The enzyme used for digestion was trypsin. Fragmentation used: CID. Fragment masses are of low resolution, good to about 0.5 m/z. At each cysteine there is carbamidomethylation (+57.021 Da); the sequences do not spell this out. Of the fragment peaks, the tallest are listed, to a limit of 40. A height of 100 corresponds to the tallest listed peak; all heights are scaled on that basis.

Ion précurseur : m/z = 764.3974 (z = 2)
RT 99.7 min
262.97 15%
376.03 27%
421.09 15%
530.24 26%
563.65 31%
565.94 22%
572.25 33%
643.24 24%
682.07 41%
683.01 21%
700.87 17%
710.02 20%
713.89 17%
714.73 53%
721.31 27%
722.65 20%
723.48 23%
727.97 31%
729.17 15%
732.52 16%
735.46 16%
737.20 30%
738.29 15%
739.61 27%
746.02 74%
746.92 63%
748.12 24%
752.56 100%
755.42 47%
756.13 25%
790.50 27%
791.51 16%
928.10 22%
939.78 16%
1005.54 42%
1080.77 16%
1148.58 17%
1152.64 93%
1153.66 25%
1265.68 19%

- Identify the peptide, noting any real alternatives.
  M(+15.99)DIFNTFIELLR (99%)

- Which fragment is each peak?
  y(9) at 1152.64; parent-18^2+ at 755.42; y(8) at 1005.54; y(11)-18^2+ at 682.07; y(6) at 790.50; b(3) at 376.03; b(6)-17 at 721.31; y(4) at 530.24; y(9) 13C at 1153.66; y(5) at 643.24; y(10) at 1265.68; y(6) 13C at 791.51; b(2) at 262.97

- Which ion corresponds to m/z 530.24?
  m/z 530.24: y(4), the last 4 residues (ELLR), charge 1+.

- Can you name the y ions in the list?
  y4, y5, y6, y8, y9 and y10.

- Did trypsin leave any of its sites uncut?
  None.

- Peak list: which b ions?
  b2 and b3.